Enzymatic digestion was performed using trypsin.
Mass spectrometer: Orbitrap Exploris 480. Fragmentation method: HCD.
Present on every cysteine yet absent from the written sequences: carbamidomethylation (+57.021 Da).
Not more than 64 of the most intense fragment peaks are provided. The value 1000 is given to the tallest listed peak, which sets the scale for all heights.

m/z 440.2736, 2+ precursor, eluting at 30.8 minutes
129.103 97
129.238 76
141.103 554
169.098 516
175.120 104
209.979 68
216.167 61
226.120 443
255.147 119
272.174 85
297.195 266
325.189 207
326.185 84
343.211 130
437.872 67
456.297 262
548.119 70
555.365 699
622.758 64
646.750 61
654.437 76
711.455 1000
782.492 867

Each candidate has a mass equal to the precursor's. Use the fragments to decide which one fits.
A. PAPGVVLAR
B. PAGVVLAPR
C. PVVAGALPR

B (PAGVVLAPR).

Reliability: very high, 99%
Assigned peaks:
ion	m/z
y7+	711.455
y8+	782.492
y5+	555.365
a2+	141.103
b2+	169.098
b3+	226.120
a4+	297.195
y4+	456.297
b4+	325.189
y3+	343.211
y2-NH3+	255.147
y1+	175.120
y2+	272.174
y3-NH3+	326.185
y6+	654.437